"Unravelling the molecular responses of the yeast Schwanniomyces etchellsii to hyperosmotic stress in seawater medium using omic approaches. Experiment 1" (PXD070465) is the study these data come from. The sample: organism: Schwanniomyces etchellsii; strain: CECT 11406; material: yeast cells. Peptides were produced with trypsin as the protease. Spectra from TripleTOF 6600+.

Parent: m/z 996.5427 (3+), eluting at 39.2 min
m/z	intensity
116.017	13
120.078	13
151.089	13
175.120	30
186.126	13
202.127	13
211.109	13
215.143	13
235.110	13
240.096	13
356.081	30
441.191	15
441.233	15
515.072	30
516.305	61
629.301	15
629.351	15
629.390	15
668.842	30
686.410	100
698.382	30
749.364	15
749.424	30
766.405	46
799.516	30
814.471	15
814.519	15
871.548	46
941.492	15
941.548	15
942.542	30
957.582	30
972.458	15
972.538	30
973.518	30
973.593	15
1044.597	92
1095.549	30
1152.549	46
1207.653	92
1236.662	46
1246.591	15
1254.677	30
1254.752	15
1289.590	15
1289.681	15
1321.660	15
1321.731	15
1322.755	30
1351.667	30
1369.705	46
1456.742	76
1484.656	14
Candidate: KALATSLQQLAEDSPLNYSSALGIDLIR - fairly confident, 90%
PTMs: none | Backbone bonds with an ion: 13 of 27 | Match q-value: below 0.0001 | Observed mass: 2986.606 Da | Stretches of unproven order: K1-Q9, L10-E12, P15-L16, S20-A21, D25-I27
Fragment ions: y(6)+ = 686.410 | y(11)+ = 1207.653 | y(10)+ = 1044.597 | b(14)+ = 1456.742 | y(4)+ = 516.305 | b(24)++ = 1236.662 | b(13)+ = 1369.705 | y(1)+ = 175.120 | y(7)+ = 799.516 | y(9)+ = 957.582 | b(12)+ = 1254.677 | y(5)+ = 629.390 | b(9)+ = 941.548 | y(12)+ = 1321.731